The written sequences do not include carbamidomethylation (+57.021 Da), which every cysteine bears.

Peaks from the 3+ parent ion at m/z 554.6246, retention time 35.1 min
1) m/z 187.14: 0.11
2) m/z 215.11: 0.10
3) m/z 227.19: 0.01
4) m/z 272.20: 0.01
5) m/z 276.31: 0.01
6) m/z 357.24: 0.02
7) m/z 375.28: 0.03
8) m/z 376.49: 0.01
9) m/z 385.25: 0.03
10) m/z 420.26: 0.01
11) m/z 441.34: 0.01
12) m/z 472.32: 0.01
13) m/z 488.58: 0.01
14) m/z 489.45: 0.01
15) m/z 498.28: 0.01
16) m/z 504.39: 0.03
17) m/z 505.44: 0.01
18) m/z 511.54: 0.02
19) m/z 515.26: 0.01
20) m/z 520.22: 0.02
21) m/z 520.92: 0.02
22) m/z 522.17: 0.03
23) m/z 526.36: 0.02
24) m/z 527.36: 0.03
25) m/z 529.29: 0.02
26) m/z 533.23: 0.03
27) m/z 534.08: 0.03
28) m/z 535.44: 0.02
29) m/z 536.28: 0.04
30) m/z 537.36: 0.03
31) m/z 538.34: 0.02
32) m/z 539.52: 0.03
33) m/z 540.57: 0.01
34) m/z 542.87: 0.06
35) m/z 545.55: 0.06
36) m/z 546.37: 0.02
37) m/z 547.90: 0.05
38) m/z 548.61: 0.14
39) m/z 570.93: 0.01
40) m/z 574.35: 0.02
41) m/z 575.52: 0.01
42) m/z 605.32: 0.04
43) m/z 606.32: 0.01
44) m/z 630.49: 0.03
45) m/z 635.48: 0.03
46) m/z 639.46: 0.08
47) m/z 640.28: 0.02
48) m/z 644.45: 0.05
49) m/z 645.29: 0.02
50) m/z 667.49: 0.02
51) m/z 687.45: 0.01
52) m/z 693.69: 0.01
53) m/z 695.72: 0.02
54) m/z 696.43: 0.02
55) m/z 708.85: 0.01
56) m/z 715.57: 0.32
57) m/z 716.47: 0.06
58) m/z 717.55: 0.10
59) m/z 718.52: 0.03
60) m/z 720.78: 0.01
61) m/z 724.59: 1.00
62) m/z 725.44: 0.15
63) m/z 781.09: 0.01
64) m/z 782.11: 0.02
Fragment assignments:
m/z 375.28: y3 +VTR
m/z 504.39: y4 +E
m/z 605.32: y5 +T
m/z 639.46: y10++
m/z 724.59: y12++ +GI
m/z 215.11: b2 +TL
m/z 385.25: b4 +GI
m/z 529.29: b9++
m/z 644.45: b11++ +TE
m/z 715.57: y12-H2O++
m/z 187.14: a2
m/z 548.61: precursor-H2O+++
m/z 505.44: y4 13C
m/z 606.32: y5 13C
Call: TLGIKYFSM[Oxidation]TEVTR (99%)
Modifications: oxidation on M9; Elemental formula: C74H120N18O23S; Theoretical neutral mass: 1660.8494 Da; Precursor mass error: +1.5 ppm; Bond coverage: 5 of 13; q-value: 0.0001; Observed mass: 1660.852 Da

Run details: Sample details: run type: standard; material: synthetic tryptic peptide pool. Precursors were fragmented using CID; instrument: Orbitrap Fusion ETD. Fragment masses are of low resolution, good to about 0.5 m/z. The peptides are synthetic standards.